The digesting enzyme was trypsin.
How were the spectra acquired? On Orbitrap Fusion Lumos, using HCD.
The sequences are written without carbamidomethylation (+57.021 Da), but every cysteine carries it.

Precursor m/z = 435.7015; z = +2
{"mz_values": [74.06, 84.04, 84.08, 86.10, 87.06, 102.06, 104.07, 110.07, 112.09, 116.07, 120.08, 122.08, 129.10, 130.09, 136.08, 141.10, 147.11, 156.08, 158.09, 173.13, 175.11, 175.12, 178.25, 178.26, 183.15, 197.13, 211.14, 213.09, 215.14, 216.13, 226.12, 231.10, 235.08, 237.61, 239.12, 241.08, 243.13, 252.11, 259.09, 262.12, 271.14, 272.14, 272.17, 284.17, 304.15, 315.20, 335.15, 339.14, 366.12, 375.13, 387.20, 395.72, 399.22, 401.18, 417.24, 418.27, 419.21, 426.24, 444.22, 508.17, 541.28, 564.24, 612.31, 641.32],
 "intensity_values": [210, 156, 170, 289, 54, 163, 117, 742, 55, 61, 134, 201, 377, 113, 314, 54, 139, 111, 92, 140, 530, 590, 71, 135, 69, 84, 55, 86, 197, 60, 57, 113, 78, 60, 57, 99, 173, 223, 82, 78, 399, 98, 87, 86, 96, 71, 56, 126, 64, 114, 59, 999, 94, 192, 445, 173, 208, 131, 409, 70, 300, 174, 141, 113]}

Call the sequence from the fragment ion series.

The precursor, m/z 435.7015 with charge state 2+, has neutral mass 869.388 Da.

We read the y series from the C-terminus, starting from water plus a proton (19.018):
y1 175.12: +156.10 = R
y ion 444.22: +269.10 = a stretch that the mass alone does not identify
y ion 541.28: +97.06 = P
y ion 612.31: +71.03 = A
Last y ion to MH+: 258.09 = perhaps E + E

What the steps support is (258.09 Da)AP(269.10 Da)R; they leave the rest open.

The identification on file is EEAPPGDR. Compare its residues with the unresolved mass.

The gap of 258.09 is EE, calculated 258.085.
The gap of 269.10 is PGD, calculated 269.101.
Peptide mass: 869.388 Da (calculated).

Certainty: 85%
Other possibilities: EEAEQHK | 10%
Peak annotations, assuming the first:
m/z 175.12: y1+
m/z 444.22: y4+
m/z 271.14: y5++
m/z 541.28: y5+
m/z 102.06: a1+
m/z 84.04: imm E-H2O
m/z 612.31: y6+
m/z 231.10: a2+
m/z 241.08: b2-H2O+
m/z 272.14: y2-H2O+
m/z 158.09: y1-NH3+
m/z 259.09: b2+
m/z 112.09: imm R-NH3